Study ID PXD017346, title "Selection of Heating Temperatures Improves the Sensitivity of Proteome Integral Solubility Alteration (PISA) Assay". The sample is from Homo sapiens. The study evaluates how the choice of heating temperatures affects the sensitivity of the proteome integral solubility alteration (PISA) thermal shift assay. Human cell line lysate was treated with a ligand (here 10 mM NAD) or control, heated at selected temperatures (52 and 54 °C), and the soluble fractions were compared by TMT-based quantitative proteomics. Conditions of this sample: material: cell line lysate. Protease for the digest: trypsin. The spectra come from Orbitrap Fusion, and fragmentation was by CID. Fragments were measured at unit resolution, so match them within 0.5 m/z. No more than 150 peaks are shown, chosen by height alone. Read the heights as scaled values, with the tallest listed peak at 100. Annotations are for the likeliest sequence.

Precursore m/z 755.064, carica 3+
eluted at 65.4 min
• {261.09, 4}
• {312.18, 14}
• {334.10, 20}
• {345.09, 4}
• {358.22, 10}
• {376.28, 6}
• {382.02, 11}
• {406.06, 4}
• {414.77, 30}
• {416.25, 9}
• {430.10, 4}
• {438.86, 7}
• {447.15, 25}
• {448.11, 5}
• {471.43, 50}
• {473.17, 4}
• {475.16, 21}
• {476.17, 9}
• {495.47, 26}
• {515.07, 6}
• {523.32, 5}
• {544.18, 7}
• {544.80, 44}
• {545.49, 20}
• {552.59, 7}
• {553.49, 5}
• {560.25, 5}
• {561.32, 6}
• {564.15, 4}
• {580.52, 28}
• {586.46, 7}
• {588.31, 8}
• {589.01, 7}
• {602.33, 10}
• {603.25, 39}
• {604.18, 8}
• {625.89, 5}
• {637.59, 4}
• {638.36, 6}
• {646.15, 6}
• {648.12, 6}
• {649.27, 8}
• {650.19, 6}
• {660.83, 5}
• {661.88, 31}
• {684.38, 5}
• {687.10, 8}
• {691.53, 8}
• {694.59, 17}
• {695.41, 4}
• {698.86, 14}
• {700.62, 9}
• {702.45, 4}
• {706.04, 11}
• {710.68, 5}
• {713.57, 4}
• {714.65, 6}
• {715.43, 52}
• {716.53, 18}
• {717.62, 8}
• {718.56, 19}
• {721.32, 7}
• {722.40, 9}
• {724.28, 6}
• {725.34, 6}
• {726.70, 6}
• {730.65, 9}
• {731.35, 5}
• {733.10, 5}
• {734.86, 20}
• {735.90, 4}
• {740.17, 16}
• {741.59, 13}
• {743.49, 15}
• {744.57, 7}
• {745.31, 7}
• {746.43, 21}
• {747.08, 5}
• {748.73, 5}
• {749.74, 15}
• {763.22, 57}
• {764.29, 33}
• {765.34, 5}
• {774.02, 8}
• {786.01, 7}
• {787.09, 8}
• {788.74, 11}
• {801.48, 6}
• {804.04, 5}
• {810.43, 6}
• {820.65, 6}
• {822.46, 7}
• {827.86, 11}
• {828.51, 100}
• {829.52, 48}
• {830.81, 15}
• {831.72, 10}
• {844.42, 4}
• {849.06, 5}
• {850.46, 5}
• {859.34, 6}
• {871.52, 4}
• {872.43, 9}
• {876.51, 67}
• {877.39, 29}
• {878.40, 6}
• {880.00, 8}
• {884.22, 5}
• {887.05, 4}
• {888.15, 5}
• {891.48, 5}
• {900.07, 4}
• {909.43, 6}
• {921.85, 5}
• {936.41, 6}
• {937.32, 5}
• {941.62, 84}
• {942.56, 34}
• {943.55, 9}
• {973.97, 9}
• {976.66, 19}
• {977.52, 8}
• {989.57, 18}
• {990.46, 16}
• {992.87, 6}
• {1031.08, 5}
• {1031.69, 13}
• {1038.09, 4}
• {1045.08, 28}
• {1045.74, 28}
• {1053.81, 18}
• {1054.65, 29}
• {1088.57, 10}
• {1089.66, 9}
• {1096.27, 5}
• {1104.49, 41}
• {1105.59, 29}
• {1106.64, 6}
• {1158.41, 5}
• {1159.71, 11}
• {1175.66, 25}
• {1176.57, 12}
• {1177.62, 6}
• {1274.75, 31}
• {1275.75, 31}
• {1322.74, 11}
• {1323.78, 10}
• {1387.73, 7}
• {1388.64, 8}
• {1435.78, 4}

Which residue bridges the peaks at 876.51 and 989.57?
The gap equals 113.06 and corresponds to leucine or isoleucine (L/I), which has a residue mass of 113.08.

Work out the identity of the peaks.
312.18 -> y2, 475.16 -> y3, 603.25 -> y4, 763.22 -> y5, 876.51 -> y6, 989.57 -> y7, 495.47 -> y7^2+, 1104.49 -> y8, 1175.66 -> y9, 588.31 -> y9^2+, 1322.74 -> y10, 661.88 -> y10^2+, 1435.78 -> y11, 718.56 -> y11^2+, 345.09 -> b1, 473.17 -> b2, 602.33 -> b3, 715.43 -> b4, 828.51 -> b5, 941.62 -> b6, 471.43 -> b6^2+, 1088.57 -> b7, 1159.71 -> b8, 580.52 -> b8^2+, 1274.75 -> b9, 1387.73 -> b10, 694.59 -> b10^2+, 976.66 -> b14^2+, 1045.08 -> b15^2+, 746.43 -> y5-NH3, 604.18 -> y4 M+1, 716.53 -> b4 M+1, 764.29 -> y5 M+1, 829.52 -> b5 M+1, 877.39 -> y6 M+1, 942.56 -> b6 M+1, 1105.59 -> y8 M+1, 1176.57 -> y9 M+1, 1275.75 -> b9 M+1, 1323.78 -> y10 M+1, 1388.64 -> b10 M+1

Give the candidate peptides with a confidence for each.
(tmt)-DQELILFADLLC(cam)QYHR
Match probability: 99%
Close rivals: none in contention

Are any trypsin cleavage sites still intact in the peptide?
Count: 0.

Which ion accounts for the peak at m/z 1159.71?
It is b8 at m/z 1159.71: the first 8 residues (DQELILFA), charge 1+.